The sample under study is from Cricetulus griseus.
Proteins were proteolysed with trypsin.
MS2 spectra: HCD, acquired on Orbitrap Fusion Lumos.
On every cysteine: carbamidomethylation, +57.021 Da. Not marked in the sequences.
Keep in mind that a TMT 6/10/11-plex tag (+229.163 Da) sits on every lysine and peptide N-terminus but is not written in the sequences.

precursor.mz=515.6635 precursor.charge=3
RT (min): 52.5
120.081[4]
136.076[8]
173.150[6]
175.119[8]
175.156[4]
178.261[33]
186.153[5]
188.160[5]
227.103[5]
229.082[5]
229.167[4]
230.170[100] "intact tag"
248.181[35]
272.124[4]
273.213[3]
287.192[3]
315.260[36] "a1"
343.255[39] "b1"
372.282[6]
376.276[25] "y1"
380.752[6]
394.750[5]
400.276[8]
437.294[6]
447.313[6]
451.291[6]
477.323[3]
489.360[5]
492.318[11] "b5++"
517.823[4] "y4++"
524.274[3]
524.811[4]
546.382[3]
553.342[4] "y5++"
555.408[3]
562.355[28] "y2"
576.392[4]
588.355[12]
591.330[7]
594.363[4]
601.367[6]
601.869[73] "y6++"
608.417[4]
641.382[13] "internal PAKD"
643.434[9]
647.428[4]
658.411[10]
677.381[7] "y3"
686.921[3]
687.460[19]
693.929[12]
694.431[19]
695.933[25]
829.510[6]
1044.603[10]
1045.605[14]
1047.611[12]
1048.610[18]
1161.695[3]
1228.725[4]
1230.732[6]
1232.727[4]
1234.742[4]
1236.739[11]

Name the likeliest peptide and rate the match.
LPAKDWK
Estimated confidence: high, 99%

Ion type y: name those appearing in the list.
y1, y2, y3, y4, y5 and y6.

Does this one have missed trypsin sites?
The chain stayed uncut after K4, which makes 1.